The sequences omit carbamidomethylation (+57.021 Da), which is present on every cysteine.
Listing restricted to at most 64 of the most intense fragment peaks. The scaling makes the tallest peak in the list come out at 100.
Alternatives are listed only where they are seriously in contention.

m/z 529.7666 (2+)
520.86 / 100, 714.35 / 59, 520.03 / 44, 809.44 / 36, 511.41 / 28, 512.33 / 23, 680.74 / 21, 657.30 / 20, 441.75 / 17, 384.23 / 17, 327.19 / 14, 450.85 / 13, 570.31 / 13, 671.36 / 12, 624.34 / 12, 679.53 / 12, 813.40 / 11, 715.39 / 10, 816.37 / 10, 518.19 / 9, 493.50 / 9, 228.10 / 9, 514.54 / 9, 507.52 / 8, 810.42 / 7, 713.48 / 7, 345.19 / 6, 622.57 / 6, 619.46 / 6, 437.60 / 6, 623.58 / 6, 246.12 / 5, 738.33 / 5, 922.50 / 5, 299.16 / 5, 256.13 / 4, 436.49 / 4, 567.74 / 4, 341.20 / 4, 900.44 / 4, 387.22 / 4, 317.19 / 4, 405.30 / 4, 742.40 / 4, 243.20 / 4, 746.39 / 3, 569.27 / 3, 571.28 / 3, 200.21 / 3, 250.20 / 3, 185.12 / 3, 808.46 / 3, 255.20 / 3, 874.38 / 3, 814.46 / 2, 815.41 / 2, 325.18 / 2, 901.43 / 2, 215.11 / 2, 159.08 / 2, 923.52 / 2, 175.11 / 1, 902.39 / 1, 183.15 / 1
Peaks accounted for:
- y1 +R[+10.0083], 185.12
- y2 +A, 256.13
- y4 +GA, 384.23
- y5 +W, 570.31
- y6 +S, 657.30
- y7 +G, 714.35
- y8 +V, 813.40
- y9 +S, 900.44
- y9(2+), 450.85
- b3 +TGS, 246.12
- b4 +V, 345.19
- b10, 874.38
- y9-18(2+), 441.75
- b3-18, 228.10
- a4, 317.19
- y3 or b4-18, 327.19
- precursor-18(2+), 520.86
- y5 isotope, 571.28
- y7 isotope, 715.39
- y8 isotope, 814.46
- y9 isotope, 901.43
Candidate: TGSVGSWGAAR[+10.0083] (prob. 99%)
Formula: C38[13C]6H69N11[15N]4O15 | Precursor mass error: +0.6 ppm | Intensity explained: 48% | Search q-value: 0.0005 | Protein: Trinucleotide repeat-containing gene 6B protein (TNRC6B, Q9UPQ9) | Species: Homo sapiens | Observed mass: 1057.519 Da | Order not fixed by the main ion series: T1-G2, G8-A9

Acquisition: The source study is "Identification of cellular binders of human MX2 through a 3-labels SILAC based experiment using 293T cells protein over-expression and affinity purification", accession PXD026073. Species: Homo sapiens. Experimental condition: strain: 293T; material: cell lysate; extract: streptavidin affinity purification. Protease: trypsin. Data were collected on LTQ Orbitrap Velos. Fragments were measured at unit resolution, so match them within 0.5 m/z.